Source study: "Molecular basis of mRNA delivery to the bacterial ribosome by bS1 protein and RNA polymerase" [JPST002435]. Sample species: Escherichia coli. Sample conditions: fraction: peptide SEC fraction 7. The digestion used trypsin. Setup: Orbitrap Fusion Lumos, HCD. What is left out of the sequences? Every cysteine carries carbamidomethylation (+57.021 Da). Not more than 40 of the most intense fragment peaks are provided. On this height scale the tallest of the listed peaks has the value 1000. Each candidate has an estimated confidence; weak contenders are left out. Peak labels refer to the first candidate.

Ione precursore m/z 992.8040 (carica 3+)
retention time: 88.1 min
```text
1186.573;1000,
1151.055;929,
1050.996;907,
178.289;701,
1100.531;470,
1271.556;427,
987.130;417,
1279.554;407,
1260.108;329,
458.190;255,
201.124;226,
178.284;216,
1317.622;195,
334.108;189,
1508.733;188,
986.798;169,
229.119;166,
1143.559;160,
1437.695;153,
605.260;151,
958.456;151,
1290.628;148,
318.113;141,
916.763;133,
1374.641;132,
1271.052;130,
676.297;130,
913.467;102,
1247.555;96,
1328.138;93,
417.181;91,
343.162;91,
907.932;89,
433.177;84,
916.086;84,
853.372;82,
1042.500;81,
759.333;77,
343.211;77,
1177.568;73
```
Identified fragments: 343.21 y3 +PAR | 913.47 y8 | 1143.56 y10 +TE | 1290.63 y11 +F | 1437.70 y12 +F | 1508.73 y13 +A | 907.93 y15^2+ +YE[+14.0157] | 958.46 y16^2+ +T | 1051.00 y18^2+ +NA | 1100.53 y19^2+ +V | 1151.06 y20^2+ +T | 1186.57 y21^2+ +A | 1260.11 y22^2+ +F | 1317.62 y23^2+ +D | 1374.64 y24^2+ +N | 916.76 y24^3+ | 229.12 b2 +DL | 343.16 b3 +N | 458.19 b4 +D | 605.26 b5 +F | 676.30 b6 +A | 1177.57 y21-H2O^2+ | 759.33 b7-H2O | 201.12 a2 | 986.80 precursor-H2O^3+ | 987.13 precursor-NH3^3+
Proposed peptide: DLNDFATVNATYE[+14.0157]AFFTEHNATFPAR
Confidence in the match: probable
Runners-up: n/a
PTMs: methylation on E13
Elemental formula: C135H190N34O43
Theoretical neutral mass: 2975.3726 Da
Precursor mass error: +5.9 ppm
Matched intensity: 71%
Bond coverage: 15 of 25
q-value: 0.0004
Protein match: 2-iminobutanoate/2-iminopropanoate deaminase (ridA, P0AF93)
Organism: Escherichia coli
Measured neutral mass: 2975.390 Da